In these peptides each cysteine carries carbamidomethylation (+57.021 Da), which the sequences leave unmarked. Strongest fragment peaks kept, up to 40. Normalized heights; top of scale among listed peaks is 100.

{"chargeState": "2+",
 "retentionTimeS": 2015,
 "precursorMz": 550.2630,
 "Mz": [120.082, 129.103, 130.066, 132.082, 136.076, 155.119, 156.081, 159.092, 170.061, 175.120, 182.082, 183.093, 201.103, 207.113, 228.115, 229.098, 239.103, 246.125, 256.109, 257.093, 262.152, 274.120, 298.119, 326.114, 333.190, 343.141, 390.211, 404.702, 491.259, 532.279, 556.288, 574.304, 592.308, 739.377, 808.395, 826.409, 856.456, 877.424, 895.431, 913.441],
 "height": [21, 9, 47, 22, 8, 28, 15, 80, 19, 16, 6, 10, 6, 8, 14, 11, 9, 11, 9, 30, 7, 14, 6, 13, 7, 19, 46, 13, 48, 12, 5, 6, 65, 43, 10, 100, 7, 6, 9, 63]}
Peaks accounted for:
m/z 175.12: y1 +R
m/z 262.15: y2 +S
m/z 333.19: y3 +A
m/z 390.21: y4 +G
m/z 491.26: y5 +T
m/z 592.31: y6 +T
m/z 739.38: y7 +F
m/z 826.41: y8 +S
m/z 913.44: y9 +S
m/z 274.12: b2 +WS
m/z 808.40: y8-H2O
m/z 404.70: y8-H2O 2+
m/z 895.43: y9-H2O
m/z 256.11: b2-H2O
m/z 343.14: b3-H2O
m/z 246.13: a2
m/z 120.08: Imm-F
m/z 159.09: Imm-W
Leading candidate: WSSFTTGASR [99%]
Modified residues: none; Chemical formula: C48H70N14O16; Theoretical neutral mass: 1098.5094 Da; Error: +1.8 ppm; Share of listed intensity explained: 66%; Bond coverage: 9 of 9; From protein: ADP-ribosylation factor GTPase-activating protein 1 (ARFGAP1, Q8N6T3); Residues whose order the peaks leave open: none

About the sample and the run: The sample was obtained from Homo sapiens. Peptide fragmentation: HCD.